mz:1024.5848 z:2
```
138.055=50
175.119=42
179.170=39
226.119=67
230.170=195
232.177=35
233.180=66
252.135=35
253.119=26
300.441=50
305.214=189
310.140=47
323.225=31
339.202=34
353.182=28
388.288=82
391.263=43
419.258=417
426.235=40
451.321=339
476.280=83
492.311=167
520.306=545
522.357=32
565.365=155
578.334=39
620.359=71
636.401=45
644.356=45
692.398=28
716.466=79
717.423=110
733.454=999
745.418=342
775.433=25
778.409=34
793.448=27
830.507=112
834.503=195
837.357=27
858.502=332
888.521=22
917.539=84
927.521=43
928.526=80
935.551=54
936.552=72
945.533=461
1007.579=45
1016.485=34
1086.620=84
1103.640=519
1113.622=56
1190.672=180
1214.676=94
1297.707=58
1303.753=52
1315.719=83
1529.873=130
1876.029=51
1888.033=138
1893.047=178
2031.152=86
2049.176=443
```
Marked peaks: y1 (451.321); y2 (565.365); y3 (636.401); y4 (733.454); y5 (834.503); y6 (935.551); y8 (1103.640); y9 (1190.672); y10 (1303.753); b1 (419.258); b2 (520.306); b4 (745.418); b5 (858.502); b6 (945.533); b8 (1113.622); b9 (1214.676); b10 (1315.719); y6-H2O (917.539); y8-NH3 (1086.620); b6-H2O (927.521); b10-H2O (1297.707); a1 (391.263); a2 (492.311); a4 (717.423); a5 (830.507); internal-PQ (226.119); internal-PQL (339.202); internal-PQLS (426.235); tag ion (305.214)
Proposed peptide: (+304.21)-NTPQLSPATTPANK(+304.21) [almost certain]
PTMs: a TMTpro tag on the N-terminus and a TMTpro tag on K14
Molecular formula: C77[13C]14H152N20[15N]4O28
Calculated monoisotopic mass: 2047.1559 Da
Error: -0.4 ppm
Explained intensity: 70%
From protein: GTPase-activating protein and VPS9 domain-containing protein 1 (GAPVD1, Q14C86)
Cleavage: one end was not made by the enzyme
Order not shown by the fragments: P3-Q4, P7-A8

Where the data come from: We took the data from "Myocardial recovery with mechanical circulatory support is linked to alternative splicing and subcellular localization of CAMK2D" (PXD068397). The sample originates from Homo sapiens. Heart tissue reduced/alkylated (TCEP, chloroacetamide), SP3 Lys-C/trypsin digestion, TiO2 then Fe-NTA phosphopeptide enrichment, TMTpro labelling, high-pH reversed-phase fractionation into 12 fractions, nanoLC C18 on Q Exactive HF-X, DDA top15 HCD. The digestion used trypsin. Instrument used: Q Exactive HF-X. Note that fragments of known charge are reported as if singly charged.